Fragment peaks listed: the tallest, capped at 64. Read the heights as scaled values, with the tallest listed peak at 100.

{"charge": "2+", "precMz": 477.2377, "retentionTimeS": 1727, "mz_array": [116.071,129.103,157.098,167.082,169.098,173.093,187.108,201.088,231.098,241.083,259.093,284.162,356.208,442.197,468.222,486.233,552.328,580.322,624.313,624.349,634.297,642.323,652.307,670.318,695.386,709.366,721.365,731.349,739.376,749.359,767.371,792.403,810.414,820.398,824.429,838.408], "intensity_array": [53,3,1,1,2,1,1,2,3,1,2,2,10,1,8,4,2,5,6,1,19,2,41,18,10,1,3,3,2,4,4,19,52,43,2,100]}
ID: EEARPSPAP, probability 0.99
Calculated mass: 952.4614 Da | Error: -0.6 ppm | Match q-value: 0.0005 | Source protein: TBC1 domain family member 10B (TBC1D10B, Q4KMP7) | Order not shown by the fragments: P5-S6
Annotated peaks:
838.408: b8
116.071: y1
810.414: a8
820.398: b8-H2O
652.307: b6-H2O
670.318: b6
695.386: y7
468.222: b4-H2O
486.233: b4
749.359: b7-H2O
767.371: b7
231.098: a2
739.376: a7
642.323: a6
824.429: y8
284.162: y3
169.098: y2-H2O
259.093: b2
201.088: int(EA)
241.083: b2-H2O
187.108: y2
624.349: y6
173.093: int(EA-CO)

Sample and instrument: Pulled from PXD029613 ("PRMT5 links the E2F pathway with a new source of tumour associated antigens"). This sample is of Homo sapiens origin. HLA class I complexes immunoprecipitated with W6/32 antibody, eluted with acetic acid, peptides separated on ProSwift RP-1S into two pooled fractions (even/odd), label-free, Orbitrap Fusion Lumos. Sample details: strain: HCT116; material: colon cancer cells. Protease digestion: not performed. Acquired on Orbitrap Fusion Lumos.